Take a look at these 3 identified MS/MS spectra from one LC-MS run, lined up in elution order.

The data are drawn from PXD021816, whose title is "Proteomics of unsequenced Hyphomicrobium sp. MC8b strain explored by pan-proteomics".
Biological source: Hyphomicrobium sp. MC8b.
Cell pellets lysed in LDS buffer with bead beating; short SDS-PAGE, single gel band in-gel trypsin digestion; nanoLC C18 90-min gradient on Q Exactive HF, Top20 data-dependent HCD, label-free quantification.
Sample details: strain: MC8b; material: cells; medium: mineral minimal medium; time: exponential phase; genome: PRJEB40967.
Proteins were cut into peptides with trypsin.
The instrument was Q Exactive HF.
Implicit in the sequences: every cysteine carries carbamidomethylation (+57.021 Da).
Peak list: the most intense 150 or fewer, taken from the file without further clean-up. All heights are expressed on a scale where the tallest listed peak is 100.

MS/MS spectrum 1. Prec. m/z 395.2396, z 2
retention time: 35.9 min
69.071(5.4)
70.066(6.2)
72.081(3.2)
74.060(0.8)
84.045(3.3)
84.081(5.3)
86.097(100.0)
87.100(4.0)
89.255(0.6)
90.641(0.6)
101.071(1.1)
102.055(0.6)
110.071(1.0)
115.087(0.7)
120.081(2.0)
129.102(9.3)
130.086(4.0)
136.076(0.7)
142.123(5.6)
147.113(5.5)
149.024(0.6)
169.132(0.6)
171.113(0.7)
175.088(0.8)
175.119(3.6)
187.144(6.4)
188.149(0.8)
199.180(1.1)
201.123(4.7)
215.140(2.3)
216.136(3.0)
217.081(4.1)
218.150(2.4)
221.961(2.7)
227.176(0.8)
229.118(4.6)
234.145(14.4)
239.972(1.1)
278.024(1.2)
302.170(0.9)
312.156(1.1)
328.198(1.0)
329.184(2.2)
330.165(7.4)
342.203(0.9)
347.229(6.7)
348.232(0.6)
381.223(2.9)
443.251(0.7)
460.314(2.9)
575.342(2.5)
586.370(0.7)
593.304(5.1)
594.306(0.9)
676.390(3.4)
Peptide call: ITDILSK
Confidence: 0.99
Calculated mass: 788.4644 Da
Error: +0.4 ppm
From protein: CarD family transcriptional regulator (HYPDE_38968, N0B8U9)
Fragment matches: 74.060: immonium T | 84.081: immonium K-NH3 | 86.097: immonium L/I | 87.100: immonium L/I isotope | 129.102: y1-H2O | 130.086: y1-NH3 | 147.113: y1 | 187.144: a2 | 188.149: a2 isotope | 199.180: int(IL-CO) | 201.123: int(LS) | 215.140: b2 | 216.136: y2-H2O | 217.081: int(TD) | 227.176: int(IL) | 229.118: int(DI) | 234.145: y2 | 302.170: a3 | 312.156: b3-H2O | 330.165: b3 | 342.203: int(DIL) | 347.229: y3 | 348.232: y3 isotope | 443.251: b4 | 460.314: y4 | 575.342: y5 | 676.390: y6

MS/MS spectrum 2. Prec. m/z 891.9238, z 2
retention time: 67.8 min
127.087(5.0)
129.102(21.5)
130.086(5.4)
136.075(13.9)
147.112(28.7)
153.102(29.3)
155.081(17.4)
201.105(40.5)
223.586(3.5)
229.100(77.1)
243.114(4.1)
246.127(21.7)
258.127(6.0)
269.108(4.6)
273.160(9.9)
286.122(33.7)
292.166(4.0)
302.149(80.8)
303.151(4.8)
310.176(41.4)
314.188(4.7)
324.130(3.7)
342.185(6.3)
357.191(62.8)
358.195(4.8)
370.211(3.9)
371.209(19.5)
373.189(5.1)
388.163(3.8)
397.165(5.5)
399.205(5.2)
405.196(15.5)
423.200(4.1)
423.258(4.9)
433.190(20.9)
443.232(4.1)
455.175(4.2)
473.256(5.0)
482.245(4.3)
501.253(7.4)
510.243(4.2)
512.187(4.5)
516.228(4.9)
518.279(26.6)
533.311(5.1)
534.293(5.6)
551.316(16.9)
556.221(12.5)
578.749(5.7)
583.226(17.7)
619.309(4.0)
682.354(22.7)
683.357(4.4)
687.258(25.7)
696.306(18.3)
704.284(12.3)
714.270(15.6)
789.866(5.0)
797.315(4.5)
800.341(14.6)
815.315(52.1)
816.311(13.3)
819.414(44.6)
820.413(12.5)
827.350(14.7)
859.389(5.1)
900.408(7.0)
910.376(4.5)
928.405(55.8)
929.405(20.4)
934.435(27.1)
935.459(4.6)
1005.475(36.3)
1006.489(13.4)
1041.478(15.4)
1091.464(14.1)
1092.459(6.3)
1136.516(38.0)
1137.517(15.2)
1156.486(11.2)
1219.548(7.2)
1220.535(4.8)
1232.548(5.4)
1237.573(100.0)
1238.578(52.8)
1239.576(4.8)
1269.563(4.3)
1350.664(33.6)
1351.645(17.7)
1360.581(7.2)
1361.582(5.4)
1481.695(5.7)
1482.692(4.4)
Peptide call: FGPMITMADHMQIYK
Confidence: 0.99
Calculated mass: 1781.8303 Da
Error: +1.5 ppm
Fragment matches: 127.087: int(GP-CO) | 129.102: y1-H2O | 130.086: y1-NH3 | 136.075: immonium Y | 147.112: y1 | 155.081: int(GP) | 201.105: int(PM-CO) | 229.100: int(PM) | 269.108: int(HM) | 286.122: int(GPM) | 292.166: y2-H2O | 302.149: b3 | 303.151: b3 isotope | 310.176: y2 | 324.130: int(ADH) | 342.185: int(PMI) | 373.189: int(MQI) | 397.165: int(HMQ) | 399.205: int(GPMI) | 405.196: a4 | 423.258: y3 | 433.190: b4 | 443.232: int(PMIT) | 512.187: int(DHMQ) | 534.293: y4-NH3 | 551.316: y4 | 682.354: y5 | 683.357: y5 isotope | 789.866: y13++ | 819.414: y6 | 820.413: y6 isotope | 934.435: y7 | 1005.475: y8 | 1136.516: y9 | 1137.517: y9 isotope | 1219.548: y10-H2O | 1220.535: y10-NH3 | 1237.573: y10 | 1238.578: y10 isotope | 1239.576: y10 2nd isotope | 1350.664: y11 | 1360.581: b12 | 1361.582: b12 isotope | 1481.695: y12 | 1482.692: y12 isotope

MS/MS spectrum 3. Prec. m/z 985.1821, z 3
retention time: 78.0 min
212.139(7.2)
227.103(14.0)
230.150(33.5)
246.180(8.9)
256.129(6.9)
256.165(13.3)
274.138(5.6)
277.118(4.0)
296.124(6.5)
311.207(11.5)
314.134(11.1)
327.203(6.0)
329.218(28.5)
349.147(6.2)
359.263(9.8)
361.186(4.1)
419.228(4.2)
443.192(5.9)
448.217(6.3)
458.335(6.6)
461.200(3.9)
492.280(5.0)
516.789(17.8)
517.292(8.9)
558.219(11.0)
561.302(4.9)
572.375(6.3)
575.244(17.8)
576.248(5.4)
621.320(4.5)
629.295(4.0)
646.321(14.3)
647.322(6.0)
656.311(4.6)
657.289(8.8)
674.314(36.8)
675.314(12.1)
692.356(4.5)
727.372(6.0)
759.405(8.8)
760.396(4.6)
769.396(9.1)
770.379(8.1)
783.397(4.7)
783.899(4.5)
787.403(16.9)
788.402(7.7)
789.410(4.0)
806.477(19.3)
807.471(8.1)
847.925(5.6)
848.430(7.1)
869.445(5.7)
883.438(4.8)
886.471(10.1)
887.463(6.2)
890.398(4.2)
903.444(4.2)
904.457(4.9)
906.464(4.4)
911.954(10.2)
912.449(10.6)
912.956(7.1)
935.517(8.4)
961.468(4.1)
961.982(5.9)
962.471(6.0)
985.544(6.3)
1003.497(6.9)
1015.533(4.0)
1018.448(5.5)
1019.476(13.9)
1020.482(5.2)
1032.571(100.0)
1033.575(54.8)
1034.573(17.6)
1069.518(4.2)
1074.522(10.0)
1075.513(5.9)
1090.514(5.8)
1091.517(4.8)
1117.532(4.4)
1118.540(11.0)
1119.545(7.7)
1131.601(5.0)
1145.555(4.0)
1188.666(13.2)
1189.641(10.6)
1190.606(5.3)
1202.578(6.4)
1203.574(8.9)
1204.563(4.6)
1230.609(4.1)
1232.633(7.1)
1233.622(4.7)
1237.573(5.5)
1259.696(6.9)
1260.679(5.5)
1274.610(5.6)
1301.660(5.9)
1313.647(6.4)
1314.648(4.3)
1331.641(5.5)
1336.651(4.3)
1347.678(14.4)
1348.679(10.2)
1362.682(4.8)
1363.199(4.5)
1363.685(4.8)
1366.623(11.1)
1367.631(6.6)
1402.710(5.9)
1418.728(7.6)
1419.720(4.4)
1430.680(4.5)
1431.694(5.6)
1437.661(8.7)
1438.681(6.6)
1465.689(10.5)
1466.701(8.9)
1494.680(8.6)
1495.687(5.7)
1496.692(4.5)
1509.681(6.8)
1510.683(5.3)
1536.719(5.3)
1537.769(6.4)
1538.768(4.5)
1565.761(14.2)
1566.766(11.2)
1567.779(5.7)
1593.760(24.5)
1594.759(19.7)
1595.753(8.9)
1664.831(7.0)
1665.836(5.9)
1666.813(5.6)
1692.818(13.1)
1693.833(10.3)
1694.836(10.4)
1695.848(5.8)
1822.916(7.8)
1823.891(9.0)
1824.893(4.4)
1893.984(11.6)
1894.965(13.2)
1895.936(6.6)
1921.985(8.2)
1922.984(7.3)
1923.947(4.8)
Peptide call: TKVYEAIVRGDDAFEAGVPESFNVLVK
Confidence: 0.99
Calculated mass: 2952.5233 Da
Error: +0.4 ppm
Fragment matches: 212.139: b2-H2O | 230.150: b2 | 246.180: y2 | 296.124: int(PES-H2O) | 311.207: b3-H2O | 314.134: int(PES) | 327.203: int(NVL) | 329.218: b3 | 349.147: int(SFN) | 359.263: y3 | 361.186: int(FNV) | 448.217: int(SFNV) | 458.335: y4 | 461.200: int(PESF) | 492.280: b4 | 516.789: y9++ | 517.292: y9++ isotope | 572.375: y5 | 575.244: int(PESFN) | 576.248: int(PESFN) isotope | 621.320: b5 | 674.314: int(PESFNV) | 675.314: int(PESFNV) isotope | 692.356: b6 | 759.405: y14-H2O++ | 783.397: b14++ | 783.899: b14++ isotope | 806.477: y7 | 847.925: b15++ | 848.430: b15++ isotope | 883.438: b16++ | 903.444: b17-NH3++ | 911.954: b17++ | 912.449: b17++ isotope | 912.956: b17++ 2nd isotope | 935.517: y8 | 961.468: b18++ | 1015.533: y9-NH3 | 1032.571: y9 | 1033.575: y9 isotope | 1034.573: y9 2nd isotope | 1074.522: b20++ | 1131.601: y21++ | 1188.666: y11 | 1259.696: y12 | 1347.678: b12 | 1348.679: b12 isotope | 1362.682: y25++ | 1418.728: b13 | 1419.720: b13 isotope | 1565.761: b14 | 1566.766: b14 isotope | 1567.779: b14 2nd isotope | 1822.916: b17 | 1921.985: b18 | 1922.984: b18 isotope